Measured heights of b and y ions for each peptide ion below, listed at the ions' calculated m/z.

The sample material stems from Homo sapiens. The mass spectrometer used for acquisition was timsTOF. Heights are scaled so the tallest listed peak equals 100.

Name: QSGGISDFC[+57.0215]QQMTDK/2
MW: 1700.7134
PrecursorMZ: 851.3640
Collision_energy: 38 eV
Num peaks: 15
363.187 67 y3
443.225 77 b5
494.228 68 y4
530.257 59 b6
622.286 31 y5
645.284 56 b7
750.345 100 y6
792.352 75 b8
910.376 52 y7
1057.444 34 y8
1080.442 42 b10
1172.471 49 y9
1208.500 47 b11
1259.503 57 y10
1486.630 96 y13

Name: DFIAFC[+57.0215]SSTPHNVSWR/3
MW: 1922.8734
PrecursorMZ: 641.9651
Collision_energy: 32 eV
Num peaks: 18
263.103 67 b2
361.198 54 y2
376.187 46 b3
447.224 43 b4
448.230 39 y3
542.270 49 y9 2+
547.299 26 y4
585.786 46 y10 2+
661.342 23 y5
665.802 47 y11 2+
739.336 35 y12 2+
774.854 46 y13 2+
798.401 15 y6
831.396 100 y14 2+
895.453 53 y7
996.501 25 y8
1083.533 17 y9
1170.565 42 y10

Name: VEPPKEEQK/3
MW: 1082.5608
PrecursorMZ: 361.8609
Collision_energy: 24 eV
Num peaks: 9
331.179 42 y5 2+
379.706 70 y6 2+
404.214 30 y3
423.224 46 b4
428.232 42 y7 2+
533.257 100 y4
661.352 64 y5
680.361 35 b6
758.404 74 y6

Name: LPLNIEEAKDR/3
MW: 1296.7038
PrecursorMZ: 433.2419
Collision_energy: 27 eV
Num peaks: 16
245.143 56 y4 2+
374.185 38 y6 2+
418.241 47 y3
430.727 23 y7 2+
438.271 31 b4
487.749 25 y8 2+
489.278 51 y4
544.291 42 y9 2+
562.303 27 b10 2+
592.817 95 y10 2+
618.321 39 y5
680.398 22 b6
747.363 100 y6
860.447 29 y7
974.490 20 y8
1087.574 42 y9

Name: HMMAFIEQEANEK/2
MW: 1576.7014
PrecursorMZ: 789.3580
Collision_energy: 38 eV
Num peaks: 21
269.107 100 b2
276.155 32 y2
390.198 44 y3
400.147 58 b3
461.235 70 y4
471.184 20 b4
590.278 43 y5
618.253 30 b5
718.337 30 y6
731.337 20 b6
847.379 54 y7
860.379 41 b7
960.463 41 y8
988.438 31 b8
1107.532 35 y9
1117.480 23 b9
1178.569 49 y10
1188.518 28 b10
1309.609 21 y11
1431.603 30 b12
1440.650 71 y12

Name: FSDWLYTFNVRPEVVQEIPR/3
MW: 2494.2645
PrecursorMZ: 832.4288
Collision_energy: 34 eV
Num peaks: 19
350.135 22 b3
385.256 40 y3
536.214 32 b4
611.849 61 y10 2+
642.357 17 y5
649.298 84 b5
661.383 39 y11 2+
715.349 34 b11 2+
718.404 28 y12 2+
741.425 19 y6
791.939 61 y13 2+
812.361 14 b6
842.462 29 y14 2+
923.994 100 y15 2+
980.536 23 y16 2+
1060.477 25 b8
1073.576 15 y17 2+
1131.089 39 y18 2+
1174.605 33 y19 2+

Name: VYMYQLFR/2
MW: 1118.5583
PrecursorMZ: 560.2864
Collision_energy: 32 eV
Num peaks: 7
263.139 17 b2
322.187 71 y2
435.271 27 y3
563.330 58 y4
726.393 61 y5
857.434 100 y6
1020.497 52 y7

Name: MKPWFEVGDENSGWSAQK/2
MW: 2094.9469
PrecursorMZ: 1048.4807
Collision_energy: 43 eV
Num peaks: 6
275.171 77 y2
819.386 71 b6
918.454 42 b7
1006.459 100 y9
1178.507 84 y11
1277.576 41 y12

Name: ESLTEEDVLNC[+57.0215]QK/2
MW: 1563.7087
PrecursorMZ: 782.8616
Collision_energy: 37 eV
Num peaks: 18
217.082 54 b2
275.171 35 y2
330.166 76 b3
431.214 53 b4
435.202 46 y3
549.245 100 y4
560.256 25 b5
662.329 26 y5
689.299 42 b6
761.397 38 y6
804.326 62 b7
876.424 52 y7
903.394 21 b8
1005.467 34 y8
1016.478 24 b9
1134.510 19 y9
1235.557 34 y10
1348.641 27 y11